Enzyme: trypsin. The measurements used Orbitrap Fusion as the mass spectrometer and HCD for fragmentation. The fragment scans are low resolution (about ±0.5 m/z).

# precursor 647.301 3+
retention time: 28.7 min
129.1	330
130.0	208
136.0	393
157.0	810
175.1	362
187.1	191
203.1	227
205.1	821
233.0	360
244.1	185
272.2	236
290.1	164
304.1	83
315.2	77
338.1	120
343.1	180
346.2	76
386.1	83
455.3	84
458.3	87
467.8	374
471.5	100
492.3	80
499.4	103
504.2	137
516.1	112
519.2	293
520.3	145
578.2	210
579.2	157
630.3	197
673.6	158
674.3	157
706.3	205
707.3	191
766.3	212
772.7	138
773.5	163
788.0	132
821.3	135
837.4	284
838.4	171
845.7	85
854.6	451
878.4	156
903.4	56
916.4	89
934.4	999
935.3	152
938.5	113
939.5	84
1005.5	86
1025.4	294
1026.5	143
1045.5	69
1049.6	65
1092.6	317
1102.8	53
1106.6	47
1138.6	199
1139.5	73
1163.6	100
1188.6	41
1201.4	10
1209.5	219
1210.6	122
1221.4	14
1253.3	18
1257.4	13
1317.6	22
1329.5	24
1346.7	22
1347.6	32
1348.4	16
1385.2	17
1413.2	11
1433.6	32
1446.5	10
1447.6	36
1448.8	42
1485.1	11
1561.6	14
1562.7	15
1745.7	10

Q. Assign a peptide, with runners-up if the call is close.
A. {"TMYPTHALSTMQSSEGAK": 0.99}

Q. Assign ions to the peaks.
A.
a(2): 205.1
y(16)^2: 854.6
imm(Y): 136.0
b(2): 233.0
y(1)-H2O: 129.1
y(10): 1025.4
y(8): 837.4
y(12): 1209.5
y(6): 578.2
y(7): 706.3
y(11): 1138.6
y(8) isotope: 838.4
y(6)^2: 290.1
y(13)^2 or b(12)-NH3^2: 673.6
y(10) isotope: 1026.5
y(15)^2: 772.7
y(10)-H2O^2: 504.2
y(12) isotope: 1210.6
y(9): 938.5
b(8)^2: 458.3
y(9) isotope: 939.5
y(4)-H2O: 386.1
y(11) isotope: 1139.5
y(14): 1447.6
y(13)-NH3: 1329.5
y(13): 1346.7

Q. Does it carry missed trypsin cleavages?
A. There are none.

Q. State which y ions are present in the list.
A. y6, y7, y8, y9, y10, y11, y12, y13, y14, y15 and y16.

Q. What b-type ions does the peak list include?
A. b2 and b8.

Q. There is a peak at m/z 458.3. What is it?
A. That's b(8)^2 at m/z 458.3, in other words the first 8 residues (TMYPTHAL), charge 2+.